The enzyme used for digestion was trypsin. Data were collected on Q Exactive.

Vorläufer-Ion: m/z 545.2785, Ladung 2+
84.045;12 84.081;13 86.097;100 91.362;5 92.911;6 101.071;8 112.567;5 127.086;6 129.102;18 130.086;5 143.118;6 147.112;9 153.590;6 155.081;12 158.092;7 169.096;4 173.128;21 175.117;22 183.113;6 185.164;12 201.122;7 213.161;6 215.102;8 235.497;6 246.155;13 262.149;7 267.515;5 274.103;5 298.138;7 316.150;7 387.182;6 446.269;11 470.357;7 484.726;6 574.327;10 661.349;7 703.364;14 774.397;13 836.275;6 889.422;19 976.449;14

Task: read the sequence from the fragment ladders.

The precursor, m/z 545.2785 with charge state 2+, has neutral mass 1088.542 Da.

Here is the y series, read from the C-terminus and starting from water plus a proton (19.018):
y1 175.117: +156.099 = R
y2 262.149: +87.032 = S
y4 446.269: +184.120 = a gap that could be A + L/I
y5 574.327: +128.058 = Q
y6 703.364: +129.037 = E
y7 774.397: +71.033 = A
y8 889.422: +115.025 = D
y9 976.449: +87.027 = S
Last y -> MH+ (whole peptide): 113.10 = L/I

b ions in order from the N-terminus, measured from a proton (1.007):
b2 201.122: +200.115 = a gap that could be L/I + S, or T + V
b3 316.150: +115.028 = D
b4 387.182: +71.032 = A

Result: LSDAEQ{184.120}SR, incomplete where a mass is shown. Leu and Ile weigh the same, so both are written L.

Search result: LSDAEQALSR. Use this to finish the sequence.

The gap of 184.120 is AL, calculated 184.121.
Peptide mass: 1088.546 Da (calculated).

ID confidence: very strong, 99%
Labelled peaks: imm E-H2O at 84.045; imm L/I at 86.097; imm Q at 101.071; y1-NH3 at 158.092; a2 at 173.128; y1 at 175.117; b2-H2O at 183.113; b2 at 201.122; y2 at 262.149; internal SDA at 274.103; b3-H2O at 298.138; b3 at 316.150; b4 at 387.182; y4 at 446.269; y5 at 574.327; y6 at 703.364; y7 at 774.397; y8 at 889.422; y9 at 976.449